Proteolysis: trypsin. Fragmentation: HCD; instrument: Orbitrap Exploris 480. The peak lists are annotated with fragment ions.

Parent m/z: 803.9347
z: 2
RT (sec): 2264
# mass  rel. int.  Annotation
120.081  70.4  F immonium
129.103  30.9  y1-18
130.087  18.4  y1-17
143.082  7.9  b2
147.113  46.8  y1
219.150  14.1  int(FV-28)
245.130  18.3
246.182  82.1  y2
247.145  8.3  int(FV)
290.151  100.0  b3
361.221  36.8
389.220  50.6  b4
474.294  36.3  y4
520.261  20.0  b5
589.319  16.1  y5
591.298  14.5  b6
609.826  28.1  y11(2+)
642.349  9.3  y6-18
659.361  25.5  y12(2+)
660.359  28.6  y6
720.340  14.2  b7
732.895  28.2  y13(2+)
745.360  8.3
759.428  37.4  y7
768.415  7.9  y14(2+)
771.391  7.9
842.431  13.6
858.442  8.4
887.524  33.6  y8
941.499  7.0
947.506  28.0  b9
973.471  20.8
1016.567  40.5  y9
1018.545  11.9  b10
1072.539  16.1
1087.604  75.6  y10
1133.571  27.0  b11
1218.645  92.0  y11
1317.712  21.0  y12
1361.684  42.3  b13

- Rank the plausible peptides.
  1. AAFVMAEKVADIDVK	0.99

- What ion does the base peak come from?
  m/z 290.151 = b3; the first 3 residues (AAF), charge 1+.

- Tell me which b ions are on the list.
  b2, b3, b4, b5, b6, b7, b9, b10, b11 and b13.